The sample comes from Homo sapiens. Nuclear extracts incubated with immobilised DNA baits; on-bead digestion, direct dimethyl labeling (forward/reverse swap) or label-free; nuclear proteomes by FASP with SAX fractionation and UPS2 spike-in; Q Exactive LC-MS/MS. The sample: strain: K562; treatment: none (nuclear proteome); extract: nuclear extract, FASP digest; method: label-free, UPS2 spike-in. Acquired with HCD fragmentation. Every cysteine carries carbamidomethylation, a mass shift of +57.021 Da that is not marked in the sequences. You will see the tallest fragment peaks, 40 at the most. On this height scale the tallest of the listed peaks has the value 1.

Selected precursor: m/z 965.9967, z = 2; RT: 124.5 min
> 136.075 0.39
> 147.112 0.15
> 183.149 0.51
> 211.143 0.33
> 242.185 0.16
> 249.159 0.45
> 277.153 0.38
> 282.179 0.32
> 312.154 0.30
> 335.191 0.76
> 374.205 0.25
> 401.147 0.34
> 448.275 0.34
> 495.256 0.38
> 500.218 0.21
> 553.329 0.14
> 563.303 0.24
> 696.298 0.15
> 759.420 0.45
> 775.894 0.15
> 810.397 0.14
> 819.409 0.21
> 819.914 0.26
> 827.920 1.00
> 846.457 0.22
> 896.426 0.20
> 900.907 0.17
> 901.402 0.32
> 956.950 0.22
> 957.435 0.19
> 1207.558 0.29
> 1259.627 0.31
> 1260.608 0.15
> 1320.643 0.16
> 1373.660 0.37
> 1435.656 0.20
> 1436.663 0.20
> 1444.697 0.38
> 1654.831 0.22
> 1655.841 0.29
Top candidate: LYPIANGNNQSPVDIKTS
Estimated probability: 99%
Elemental formula: C84H135N23O29
Precursor error: -0.4 ppm
Bonds covered: 10 of 17
Protein match: Carbonic anhydrase 1 (CA1, P00915)
Residues: 20-37
Precursor neutral mass: 1929.979 Da
Residues whose order the peaks leave open: L1-Y2, G7-Q10, P12-V13, K16-S18
What each peak is: 335.191: y3, 448.275: y4, 563.303: y5, 759.420: y7, 846.457: y8, 1259.627: y12, 1373.660: y13, 1444.697: y14, 1654.831: y16, 827.920: y16^2, 277.153: b2, 374.205: b3, 819.409: y16-17^2, 249.159: a2, 183.149: int PI-28, 211.143: int PI, 242.185: int IK, 282.179: int PIA, 312.154: int PVD, 553.329: int PVDIK, 136.075: imm. Y, 819.914: y16-17^2 iso1, 1655.841: y16 iso1